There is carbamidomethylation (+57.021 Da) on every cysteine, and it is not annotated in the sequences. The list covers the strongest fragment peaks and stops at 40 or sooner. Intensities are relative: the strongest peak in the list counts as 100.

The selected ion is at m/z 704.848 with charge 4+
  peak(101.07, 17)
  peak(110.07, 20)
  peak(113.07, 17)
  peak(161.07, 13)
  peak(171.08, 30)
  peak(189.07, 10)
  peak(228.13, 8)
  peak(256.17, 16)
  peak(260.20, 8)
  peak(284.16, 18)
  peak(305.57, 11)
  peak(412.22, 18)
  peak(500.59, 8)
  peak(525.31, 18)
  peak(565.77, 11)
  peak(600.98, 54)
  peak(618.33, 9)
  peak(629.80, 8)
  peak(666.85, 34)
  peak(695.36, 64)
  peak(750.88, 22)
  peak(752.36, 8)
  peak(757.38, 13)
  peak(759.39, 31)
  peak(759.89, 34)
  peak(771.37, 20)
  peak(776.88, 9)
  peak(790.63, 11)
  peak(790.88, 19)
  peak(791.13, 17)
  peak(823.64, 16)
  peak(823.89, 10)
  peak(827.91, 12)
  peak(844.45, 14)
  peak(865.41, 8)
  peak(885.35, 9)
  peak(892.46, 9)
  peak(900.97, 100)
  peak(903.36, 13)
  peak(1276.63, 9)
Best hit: GMQGDQGATGLP[Oxidation]GIQGPP[Oxidation]GRAPTDQHIK
Certainty: very weak
Close rivals: none close
Marked peaks: 101.07 Imm-Q, 110.07 Imm-H, 161.07 a_2, 171.08 P[Oxidation]G internal, 189.07 b_2, 260.20 y_2, 284.16 GLP[Oxidation] internal, 412.22 P[Oxidation]GIQ internal, 525.31 y_4, 600.98 y_17(3+), 618.33 y_11(2+), 666.85 y_12(2+), 695.36 y_13(2+), 750.88 y_14-NH3(2+), 759.39 y_14(2+), 759.89 y_14(2+) iso1, 844.45 y_16(2+), 885.35 b_10-H2O, 900.97 y_17(2+), 903.36 b_10

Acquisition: Source species: Mus musculus. Male mice were fed a heavy-lysine SILAC diet for 3-week pulses at different ages (weaning to 7 weeks, with or without a 3-week light chase; 12–15 weeks; 42–45 weeks). The study measured new protein incorporation into cartilage, bone, skin and plasma to follow proteome turnover during skeletal growth and ageing. Cleaved with trypsin. The method of fragmentation was HCD.